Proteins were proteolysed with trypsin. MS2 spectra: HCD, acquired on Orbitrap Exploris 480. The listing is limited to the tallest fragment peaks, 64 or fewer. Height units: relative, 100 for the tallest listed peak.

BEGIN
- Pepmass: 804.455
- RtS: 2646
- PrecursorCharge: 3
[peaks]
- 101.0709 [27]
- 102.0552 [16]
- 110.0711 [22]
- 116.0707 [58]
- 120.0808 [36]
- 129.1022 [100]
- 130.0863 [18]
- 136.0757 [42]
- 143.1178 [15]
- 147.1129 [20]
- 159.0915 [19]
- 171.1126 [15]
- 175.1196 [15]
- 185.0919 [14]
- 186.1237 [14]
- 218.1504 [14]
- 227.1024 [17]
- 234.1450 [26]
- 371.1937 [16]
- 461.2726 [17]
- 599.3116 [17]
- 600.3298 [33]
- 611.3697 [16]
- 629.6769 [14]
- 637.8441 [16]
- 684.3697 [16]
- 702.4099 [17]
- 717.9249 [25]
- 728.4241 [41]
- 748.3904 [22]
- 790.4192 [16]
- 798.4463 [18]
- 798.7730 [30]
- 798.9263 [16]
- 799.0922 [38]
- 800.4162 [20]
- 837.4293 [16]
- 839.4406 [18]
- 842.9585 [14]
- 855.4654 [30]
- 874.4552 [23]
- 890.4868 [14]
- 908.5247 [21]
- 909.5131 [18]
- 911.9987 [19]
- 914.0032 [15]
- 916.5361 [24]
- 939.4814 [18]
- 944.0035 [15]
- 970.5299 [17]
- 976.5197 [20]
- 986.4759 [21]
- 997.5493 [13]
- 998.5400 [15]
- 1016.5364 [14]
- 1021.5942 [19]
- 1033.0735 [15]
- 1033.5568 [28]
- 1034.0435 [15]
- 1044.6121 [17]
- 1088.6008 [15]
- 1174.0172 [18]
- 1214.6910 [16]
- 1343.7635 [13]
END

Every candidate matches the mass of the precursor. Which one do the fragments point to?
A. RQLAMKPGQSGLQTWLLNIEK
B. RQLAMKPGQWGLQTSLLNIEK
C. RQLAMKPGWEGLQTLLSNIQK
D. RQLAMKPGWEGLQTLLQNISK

D
Matched fragment ions of the b and y series: 3 for A, 3 for B, 14 for C and 17 for D.

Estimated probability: 0.90
Fragment assignments:
101.0709,Imm-Q
102.0552,Imm-E
129.1022,y_1-H2O
130.0863,y_1-NH3
147.1129,y_1
159.0915,Imm-W
234.1450,y_2
461.2726,y_4
599.3116,b_10++
600.3298,b_5
684.3697,b_12++
702.4099,y_6
728.4241,b_6
748.3904,b_13++
790.4192,b_14-NH3++
798.4463,p-H2O+++
798.7730,p-NH3+++
798.9263,b_14++
855.4654,b_15++
911.9987,b_16++
916.5361,y_8
998.5400,y_18-H2O++
1033.0735,b_18++
1044.6121,y_9
1214.6910,y_11
1343.7635,y_12